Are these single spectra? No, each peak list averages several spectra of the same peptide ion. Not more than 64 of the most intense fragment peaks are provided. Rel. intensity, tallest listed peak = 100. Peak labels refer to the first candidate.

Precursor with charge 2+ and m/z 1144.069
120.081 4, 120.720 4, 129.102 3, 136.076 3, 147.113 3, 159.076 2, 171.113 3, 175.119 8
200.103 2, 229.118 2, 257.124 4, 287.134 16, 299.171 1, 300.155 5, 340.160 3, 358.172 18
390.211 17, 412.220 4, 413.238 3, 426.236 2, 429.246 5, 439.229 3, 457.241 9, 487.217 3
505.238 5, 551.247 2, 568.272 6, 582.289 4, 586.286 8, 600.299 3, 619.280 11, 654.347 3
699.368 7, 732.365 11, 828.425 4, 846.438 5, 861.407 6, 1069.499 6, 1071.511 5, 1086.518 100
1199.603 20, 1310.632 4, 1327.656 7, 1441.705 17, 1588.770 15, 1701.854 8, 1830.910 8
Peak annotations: [(175.119, "y1+ +R"), (390.211, "y3+ +SQ"), (505.238, "y4+ +D"), (619.280, "y5+ +N"), (732.365, "y6+ +L"), (861.407, "y7+ +E"), (1086.518, "y9+ +PQ"), (1199.603, "y10+ +L"), (600.299, "y10++"), (1327.656, "y11+ +Q"), (1441.705, "y12+ +N"), (1588.770, "y13+ +F"), (1701.854, "y14+ +L"), (1830.910, "y15+ +E"), (159.076, "b2+ +TG"), (287.134, "b3+ +Q"), (358.172, "b4+ +A"), (457.241, "b5+ +V"), (586.286, "b6+ +E"), (699.368, "b7+ +L"), (846.438, "b8+ +F"), (1069.499, "y9-NH3+"), (1310.632, "y11-NH3+"), (340.160, "b4-H2O+"), (439.229, "b5-H2O+"), (568.272, "b6-H2O+"), (828.425, "b8-H2O+"), (1071.511, "b10-NH3+"), (429.246, "a5+"), (171.113, "internal-AV"), (200.103, "internal-QA"), (229.118, "internal-VE"), (257.124, "internal-GQA"), (299.171, "internal-QAV"), (300.155, "internal-AVE"), (413.238, "internal-AVEL"), (582.289, "internal-PQELN"), (120.081, "imm(F)")]
Proposed sequence: TGQAVELFNQLPQELNDSQR
Probability correct: 99%
Modified residues: none | Calculated mass: 2286.1240 Da | Explained intensity: 93% | Residues whose order the peaks leave open: T1-G2, P12-Q13, S18-Q19

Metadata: The sample was sourced from Escherichia coli. MS2 fragmentation method: HCD.